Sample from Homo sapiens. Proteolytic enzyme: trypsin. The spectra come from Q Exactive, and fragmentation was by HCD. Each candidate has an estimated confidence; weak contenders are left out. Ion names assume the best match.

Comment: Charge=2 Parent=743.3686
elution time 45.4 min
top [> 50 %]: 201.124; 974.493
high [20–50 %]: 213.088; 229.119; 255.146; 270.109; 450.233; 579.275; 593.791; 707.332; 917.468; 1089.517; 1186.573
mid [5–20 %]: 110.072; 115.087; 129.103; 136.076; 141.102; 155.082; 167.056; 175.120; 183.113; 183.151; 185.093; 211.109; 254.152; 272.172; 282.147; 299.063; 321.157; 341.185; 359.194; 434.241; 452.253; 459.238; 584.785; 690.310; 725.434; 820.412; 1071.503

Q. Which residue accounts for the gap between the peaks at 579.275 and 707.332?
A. Observed 128.057, residue mass 128.059, matched to glutamine (Q).

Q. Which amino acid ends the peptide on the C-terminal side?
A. Arginine (R)

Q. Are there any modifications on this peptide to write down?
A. Modifications to report: none.

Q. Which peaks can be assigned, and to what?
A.
175.120,y1
450.233,y4
579.275,y5
707.332,y6
820.412,y7
917.468,y8
459.238,y8++
974.493,y9
1089.517,y10
1186.573,y11
593.791,y11++
229.119,b2
690.310,y6-NH3
1071.503,y10-H2O
584.785,y11-H2O++
211.109,b2-H2O
282.147,b3-H2O
201.124,a2
155.082,internal GP
185.093,internal PD-CO
213.088,internal PD
270.109,internal PDG

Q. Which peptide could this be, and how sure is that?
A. EVAPDGPLQESSTR
Estimated confidence: 0.99
Could also be: none close

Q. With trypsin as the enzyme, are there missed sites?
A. There are none.

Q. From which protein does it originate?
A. FK506-binding protein 15 (FKBP15, Q5T1M5), residues 1082 to 1095.

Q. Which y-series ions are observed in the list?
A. y1, y4, y5, y6, y7, y8, y9, y10 and y11.